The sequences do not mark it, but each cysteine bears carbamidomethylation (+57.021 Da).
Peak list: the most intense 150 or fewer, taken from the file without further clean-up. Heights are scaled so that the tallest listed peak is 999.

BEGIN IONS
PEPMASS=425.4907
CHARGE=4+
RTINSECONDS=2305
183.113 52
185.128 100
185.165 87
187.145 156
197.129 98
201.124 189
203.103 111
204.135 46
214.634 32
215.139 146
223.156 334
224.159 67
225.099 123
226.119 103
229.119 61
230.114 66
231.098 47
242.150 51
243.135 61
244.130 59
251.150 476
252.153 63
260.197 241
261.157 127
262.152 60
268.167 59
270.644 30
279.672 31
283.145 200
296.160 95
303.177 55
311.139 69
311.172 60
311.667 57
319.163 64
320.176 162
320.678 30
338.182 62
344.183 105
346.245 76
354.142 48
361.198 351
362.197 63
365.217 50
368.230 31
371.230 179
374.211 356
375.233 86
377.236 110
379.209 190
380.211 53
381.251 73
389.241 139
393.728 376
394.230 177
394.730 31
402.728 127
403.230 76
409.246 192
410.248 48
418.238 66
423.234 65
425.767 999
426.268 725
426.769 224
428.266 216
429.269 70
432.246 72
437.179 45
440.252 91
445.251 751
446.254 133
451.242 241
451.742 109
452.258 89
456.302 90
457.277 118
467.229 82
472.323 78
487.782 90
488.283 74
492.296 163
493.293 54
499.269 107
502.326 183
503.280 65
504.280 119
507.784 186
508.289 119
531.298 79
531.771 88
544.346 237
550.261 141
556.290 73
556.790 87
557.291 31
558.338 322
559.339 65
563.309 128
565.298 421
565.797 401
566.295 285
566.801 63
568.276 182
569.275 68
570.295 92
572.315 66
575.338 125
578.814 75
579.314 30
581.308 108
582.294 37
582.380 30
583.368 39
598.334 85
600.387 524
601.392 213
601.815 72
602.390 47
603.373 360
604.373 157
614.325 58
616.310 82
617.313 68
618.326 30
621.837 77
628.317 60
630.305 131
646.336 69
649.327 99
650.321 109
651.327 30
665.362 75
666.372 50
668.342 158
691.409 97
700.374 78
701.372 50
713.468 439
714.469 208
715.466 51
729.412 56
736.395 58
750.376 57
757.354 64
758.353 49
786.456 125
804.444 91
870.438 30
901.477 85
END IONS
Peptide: KVTQLDLDGPKELSR
Match confidence: 0.98
Error: +1.5 ppm
Backbone bonds with an ion: 10 of 14
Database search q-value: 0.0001
Protein match: 28 kDa heat- and acid-stable phosphoprotein (PDAP1, Q13442)
Precursor neutral mass: 1697.934 Da
Peak identities: 244.130 [y4-NH3++] | 262.152 [y2] | 365.217 [y6++] | 375.233 [y3] | 393.728 [y7++] | 394.230 [y7++ M+1] | 394.730 [y7++ M+2] | 440.252 [b4-NH3] | 451.242 [y8++] | 451.742 [y8++ M+1] | 457.277 [b4] | 499.269 [y9-NH3++] | 504.280 [y4] | 507.784 [y9++] | 508.289 [y9++ M+1] | 556.290 [y10-H2O++] | 556.790 [y10-NH3++] | 557.291 [y10-NH3++ M+1] | 565.298 [y10++] | 565.797 [y10++ M+1] | 566.295 [y10++ M+2] | 566.801 [y10++ M+3] | 598.334 [b11++] | 621.837 [y11++] | 736.395 [y13++] | 786.456 [y7] | 901.477 [y8]
Probably mixed in: LSHETVTIELK, 3+, precursor 423.91. Ions: 201.124 [b2] | 260.197 [y2] | 338.182 [b3] | 389.241 [y3] | 467.229 [b4] | 502.326 [y4] | 568.276 [b5] | 603.373 [y5]

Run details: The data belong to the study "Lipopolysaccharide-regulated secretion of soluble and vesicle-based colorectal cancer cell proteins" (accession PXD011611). The sample comes from Homo sapiens. Experimental condition: health: colorectal cancer. The peptides come from proteins digested with trypsin. Fragment spectra were generated by HCD and measured on Q Exactive.